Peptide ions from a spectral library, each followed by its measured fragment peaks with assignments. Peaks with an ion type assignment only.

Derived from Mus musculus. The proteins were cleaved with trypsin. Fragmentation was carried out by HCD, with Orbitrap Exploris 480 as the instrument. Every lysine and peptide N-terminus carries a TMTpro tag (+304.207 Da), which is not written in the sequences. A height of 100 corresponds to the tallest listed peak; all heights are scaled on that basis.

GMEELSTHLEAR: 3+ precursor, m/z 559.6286
158.093=9 [y1-17]
175.120=41 [y1]
223.157=6 [internal HL-28]
229.131=9 [y2-17]
239.115=6 [internal TH]
246.158=59 [y2]
251.152=9 [internal HL]
305.216=14 [tag ion]
313.176=34 [y5^2]
326.149=5 [internal STH]
352.200=6 [internal THL]
362.238=27 [b1]
363.700=6 [y6^2]
375.201=28 [y3]
439.232=6 [internal LSTH]
465.284=8 [a2]
488.286=57 [y4]
493.279=48 [b2]
594.328=9 [a3]
622.323=76 [b3]
625.345=44 [y5]
723.372=24 [a4]
726.394=30 [y6]
751.366=100 [b4]
795.417=7 [y7-18]
813.426=58 [y7]
864.451=14 [b5]
926.511=19 [y8]
933.474=7 [b6-18]
951.485=7 [b6]
1034.523=9 [b7-18]
1037.545=6 [y9-18]
1052.534=6 [b7]
1055.558=10 [y9]
1184.602=7 [y10]
Estimated probability: 99%

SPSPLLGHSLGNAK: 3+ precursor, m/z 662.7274
167.093=29 [internal GH-28]
195.088=22 [internal GH]
211.145=8 [internal PL]
225.099=15 [internal HS]
264.111=11 [internal GHS-18]
282.121=9 [internal GHS]
305.215=46 [tag ion]
364.254=11 [a1]
392.248=100 [b1]
395.206=10 [internal LGHS]
451.322=67 [y1]
522.360=29 [y2]
547.323=8 [b8^2]
558.323=37 [b3-18]
576.334=79 [b3]
581.834=14 [b9-18^2]
590.840=13 [b9^2]
636.403=23 [y3]
693.425=66 [y4]
758.477=25 [a5]
786.471=50 [b5]
806.508=31 [y5]
893.542=34 [y6]
899.557=31 [b6]
956.578=63 [b7]
957.580=67 [b7 isotope]
1087.622=13 [y8]
1088.625=15 [y8 isotope]
Estimated probability: 99%

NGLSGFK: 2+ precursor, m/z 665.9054
305.216=87 [tag ion]
391.263=15 [a1]
419.259=79 [b1]
451.322=100 [y1]
476.281=66 [b2]
561.370=54 [a3]
589.365=77 [b3]
598.392=29 [y2]
648.403=11 [a4]
655.413=83 [y3]
657.393=11 [prec-17^2]
658.386=9 [b4-18]
676.398=53 [b4]
733.420=40 [b5]
742.445=91 [y4]
852.495=25 [a6]
855.530=12 [y5]
880.489=37 [b6]
912.552=51 [y6]
Estimated probability: 99%

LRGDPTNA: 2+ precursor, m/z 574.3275
187.072=3 [y2-17]
204.099=4 [y2]
314.137=2 [internal DPT]
373.730=100 [b4^2]
385.175=2 [y4-17]
402.201=10 [y4]
418.301=3 [b1]
422.257=2 [b5^2]
472.781=2 [b6^2]
529.802=3 [b7^2]
557.376=2 [b2-17]
565.815=2 [prec-17^2]
614.399=2 [b3-17]
729.426=21 [b4-17]
746.453=13 [b4]
927.531=2 [b6-17]
Estimated probability: 99%